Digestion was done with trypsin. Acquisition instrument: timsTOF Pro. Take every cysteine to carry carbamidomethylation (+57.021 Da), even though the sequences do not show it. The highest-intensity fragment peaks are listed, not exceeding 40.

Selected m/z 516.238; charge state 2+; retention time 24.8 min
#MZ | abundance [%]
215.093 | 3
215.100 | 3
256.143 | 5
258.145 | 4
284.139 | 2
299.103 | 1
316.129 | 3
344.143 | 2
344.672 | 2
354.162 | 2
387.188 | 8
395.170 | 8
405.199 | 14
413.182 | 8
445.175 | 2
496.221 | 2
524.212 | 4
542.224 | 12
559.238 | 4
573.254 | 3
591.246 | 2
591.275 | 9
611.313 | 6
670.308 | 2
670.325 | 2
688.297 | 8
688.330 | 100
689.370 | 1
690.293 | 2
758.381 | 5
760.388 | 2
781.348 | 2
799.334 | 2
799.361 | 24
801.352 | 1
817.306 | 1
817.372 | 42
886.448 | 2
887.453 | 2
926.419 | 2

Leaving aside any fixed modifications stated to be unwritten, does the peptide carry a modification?
Modifications to report: none.

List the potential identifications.
DVEPWEEK [99%]

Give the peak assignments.
b2 (215.100), PW-CO internal (256.143), y2-H2O (258.145), PW internal (284.139), WE internal (316.129), b3 (344.143), y5++ (344.672), y3-H2O (387.188), EPW-H2O internal (395.170), y3 (405.199), EPW internal (413.182), WEE internal (445.175), EPWE internal (542.224), y4 (591.275), y5-H2O (670.325), y5 (688.330), y6-H2O (799.361), y6 (817.372)

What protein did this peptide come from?
DNA gyrase subunit B (gyrB, B8GXQ0), residues 225 to 232.

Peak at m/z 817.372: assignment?
The ion y6 gives the peak at m/z 817.372; it corresponds to the last 6 residues (EPWEEK), charge 1+.

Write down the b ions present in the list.
b2 and b3.

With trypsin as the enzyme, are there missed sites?
No.